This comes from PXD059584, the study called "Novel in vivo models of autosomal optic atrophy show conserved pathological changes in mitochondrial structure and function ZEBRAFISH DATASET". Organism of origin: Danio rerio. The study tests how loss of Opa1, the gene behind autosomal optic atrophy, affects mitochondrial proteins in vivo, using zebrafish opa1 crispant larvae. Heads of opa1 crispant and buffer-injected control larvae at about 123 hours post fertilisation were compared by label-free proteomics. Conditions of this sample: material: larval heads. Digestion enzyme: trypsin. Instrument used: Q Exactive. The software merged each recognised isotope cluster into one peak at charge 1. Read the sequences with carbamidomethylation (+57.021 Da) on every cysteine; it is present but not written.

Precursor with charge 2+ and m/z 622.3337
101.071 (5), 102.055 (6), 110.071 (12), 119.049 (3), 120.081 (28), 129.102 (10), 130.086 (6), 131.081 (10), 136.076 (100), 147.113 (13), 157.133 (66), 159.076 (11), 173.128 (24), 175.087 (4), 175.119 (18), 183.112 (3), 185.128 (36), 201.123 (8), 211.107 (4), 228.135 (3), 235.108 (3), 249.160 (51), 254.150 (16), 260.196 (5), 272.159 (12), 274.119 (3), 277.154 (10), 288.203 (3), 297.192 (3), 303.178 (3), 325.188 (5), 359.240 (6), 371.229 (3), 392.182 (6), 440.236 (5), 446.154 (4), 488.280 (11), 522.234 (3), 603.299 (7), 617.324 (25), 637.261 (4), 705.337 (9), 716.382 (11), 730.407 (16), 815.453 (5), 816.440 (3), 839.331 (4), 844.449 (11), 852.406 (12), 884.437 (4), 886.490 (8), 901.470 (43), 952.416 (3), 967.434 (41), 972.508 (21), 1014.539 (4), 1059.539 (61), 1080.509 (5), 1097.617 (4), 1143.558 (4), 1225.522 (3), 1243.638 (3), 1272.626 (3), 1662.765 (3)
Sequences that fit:
- ALSAGNLEEAIR (0.99)
Theoretical neutral mass: 1242.6568 Da | Mass error: -3.2 ppm | Backbone bonds with an ion: 10 of 11 | Species: Danio rerio | Neutral mass: 1242.653 Da | Residues whose order the peaks leave open: A1-L2
Fragment ions:
m/z 102.06: imm(E)
m/z 131.08: int SA-CO
m/z 157.13: a2
m/z 159.08: int SA
m/z 173.13: int LS-CO
m/z 175.12: y1
m/z 183.11: int LS-H2O
m/z 185.13: b2
m/z 201.12: int LS
m/z 228.14: int NL
m/z 254.15: b3-H2O
m/z 272.16: b3
m/z 288.20: y2
m/z 325.19: b4-H2O
m/z 359.24: y3
m/z 488.28: y4
m/z 617.32: y5
m/z 730.41: y6
m/z 844.45: y7
m/z 884.44: y8-NH3
m/z 901.47: y8
m/z 972.51: y9
m/z 1059.54: y10